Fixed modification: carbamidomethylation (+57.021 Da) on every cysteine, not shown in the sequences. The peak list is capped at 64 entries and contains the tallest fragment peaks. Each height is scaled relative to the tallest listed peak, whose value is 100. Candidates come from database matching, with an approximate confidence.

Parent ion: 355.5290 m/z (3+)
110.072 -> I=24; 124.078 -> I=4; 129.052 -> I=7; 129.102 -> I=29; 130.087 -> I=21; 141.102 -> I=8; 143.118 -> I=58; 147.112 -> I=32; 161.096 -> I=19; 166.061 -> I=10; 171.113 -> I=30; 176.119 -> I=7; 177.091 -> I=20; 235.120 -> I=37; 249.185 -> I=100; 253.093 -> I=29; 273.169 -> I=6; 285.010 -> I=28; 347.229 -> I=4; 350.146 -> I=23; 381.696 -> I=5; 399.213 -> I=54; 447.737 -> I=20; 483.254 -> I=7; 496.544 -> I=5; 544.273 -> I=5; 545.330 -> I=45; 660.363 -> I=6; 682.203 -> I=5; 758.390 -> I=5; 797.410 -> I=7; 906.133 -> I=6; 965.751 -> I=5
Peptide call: VAPHDPTSLK, near certain
Modified residues: none
Theoretical neutral mass: 1063.5662 Da
Precursor mass error: -1.0 ppm
Bonds covered: 7 of 9
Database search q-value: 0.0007
Residues the ladder does not order: P6-T7, S8-L9
What each peak is:
110.072,imm H
129.102,y1-H2O
130.087,y1-NH3
143.118,a2
147.112,y1
171.113,b2
235.120,internal-PH
253.093,internal-HD
273.169,y5++
347.229,y3
350.146,internal-PHD
399.213,y7++
447.737,y8++
483.254,y9++
545.330,y5
660.363,y6
797.410,y7

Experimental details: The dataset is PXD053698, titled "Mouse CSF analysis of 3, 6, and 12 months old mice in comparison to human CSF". Organisms in this study: Homo sapiens and Mus musculus. Conditions of this sample: material: cerebrospinal fluid. Digestion was done with trypsin. Acquisition: HCD on Q Exactive.